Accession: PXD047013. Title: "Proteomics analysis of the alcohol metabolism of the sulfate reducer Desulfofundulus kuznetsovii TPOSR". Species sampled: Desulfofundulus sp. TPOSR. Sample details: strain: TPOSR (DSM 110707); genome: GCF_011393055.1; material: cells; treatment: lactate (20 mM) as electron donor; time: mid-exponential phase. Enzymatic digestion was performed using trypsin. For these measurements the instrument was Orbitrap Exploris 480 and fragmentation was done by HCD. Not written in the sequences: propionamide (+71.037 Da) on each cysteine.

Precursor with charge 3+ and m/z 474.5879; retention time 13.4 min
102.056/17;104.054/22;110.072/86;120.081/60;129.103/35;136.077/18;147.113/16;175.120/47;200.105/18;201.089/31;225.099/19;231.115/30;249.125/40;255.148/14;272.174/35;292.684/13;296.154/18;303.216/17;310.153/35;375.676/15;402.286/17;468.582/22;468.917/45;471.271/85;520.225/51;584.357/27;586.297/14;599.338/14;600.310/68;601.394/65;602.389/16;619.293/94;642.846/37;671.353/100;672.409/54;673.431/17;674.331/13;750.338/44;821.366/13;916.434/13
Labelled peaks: 104.054 Imm-M | 110.072 Imm-H | 175.120 y1 | 200.105 internal-AQ | 225.099 b2 | 292.684 y5-NH3^2 | 303.216 y2 | 310.153 b6^2 | 375.676 b7^2 | 402.286 y3 | 468.582 p-H2O^3 | 468.917 p-NH3^3 | 520.225 b5 | 584.357 y5-NH3 | 599.338 y11^2 | 619.293 b6 | 642.846 y12^2 | 672.409 y6 | 750.338 b7 | 821.366 b8
Potential peptides:
* HSAAH[+15.9949]VMAQAVKR (prob. 90%)
* HSAAHVM[+15.9949]AQAVKR (prob. 10%)
The doubt is over which residue is modified.
Modified residues: oxidation on H5; Monoisotopic mass: 1420.7358 Da; Matched intensity: 49%; Cleavages seen: 9 of 12; Order taken from the database: A3-H5, Q9-A10